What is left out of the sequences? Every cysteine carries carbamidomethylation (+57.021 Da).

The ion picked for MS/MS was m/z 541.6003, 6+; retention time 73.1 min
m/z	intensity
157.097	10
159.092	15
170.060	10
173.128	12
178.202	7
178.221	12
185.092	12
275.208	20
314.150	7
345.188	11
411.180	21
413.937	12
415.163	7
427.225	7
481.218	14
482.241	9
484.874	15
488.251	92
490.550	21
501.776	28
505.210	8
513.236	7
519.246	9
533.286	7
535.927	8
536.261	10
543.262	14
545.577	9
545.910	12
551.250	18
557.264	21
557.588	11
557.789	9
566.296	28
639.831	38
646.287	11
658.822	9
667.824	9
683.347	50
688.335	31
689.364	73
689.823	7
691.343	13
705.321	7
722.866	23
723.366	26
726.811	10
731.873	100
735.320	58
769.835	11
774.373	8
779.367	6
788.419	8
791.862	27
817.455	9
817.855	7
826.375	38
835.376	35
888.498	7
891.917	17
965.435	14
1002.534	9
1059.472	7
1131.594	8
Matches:
#1 WSHPPSCIKTDCLSLPSFENAKPMGEKK 99%
Elemental formula: C142H222N38O43S3; Calculated mass: 3243.5515 Da; Explained intensity: 72%; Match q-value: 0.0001; Residues the ladder does not order: W1-H3, P4-I8, K9-C12, P23-E26
Explained peaks: 157.097 internal PS-28; 159.092 imm W; 185.092 internal PS; 275.208 y2; 345.188 y6^2+; 411.180 b3; 415.163 internal PMGE; 488.251 y13^3+; 490.550 b12^3+; 501.776 y9^2+; 505.210 internal KTDC; 543.262 internal PMGEK; 557.789 y10-17^2+; 566.296 y10^2+; 639.831 y11^2+; 646.287 internal PSFENA; 683.347 y12^2+; 689.364 y6; 722.866 y13-18^2+; 723.366 y13-17^2+; 726.811 b12-17^2+; 731.873 y13^2+; 735.320 b12^2+; 788.419 y14^2+; 791.862 b13^2+; 817.455 y7; 826.375 b14-18^2+; 835.376 b14^2+; 888.498 y8; 891.917 b15^2+; 965.435 b8; 1002.534 y9; 1131.594 y10

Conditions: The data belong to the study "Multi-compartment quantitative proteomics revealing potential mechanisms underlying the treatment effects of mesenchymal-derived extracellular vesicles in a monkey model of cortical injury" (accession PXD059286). Biological source: Macaca mulatta. Aged female rhesus monkeys received a cortical injury to the hand area of primary motor cortex and were given intravenous vehicle (PBS) or mesenchymal stromal cell-derived extracellular vesicles; brain tissue, CSF and plasma proteomes were profiled over time. These runs are depleted plasma collected 14 days after injury, before the second infusion, from six monkeys. Conditions of this sample: material: depleted plasma; health: cortical injury of primary motor cortex; time: 14 days after injury (before second infusion). Enzyme: trypsin. The peptide ions were fragmented by HCD; the mass spectrometer was Orbitrap Fusion Lumos.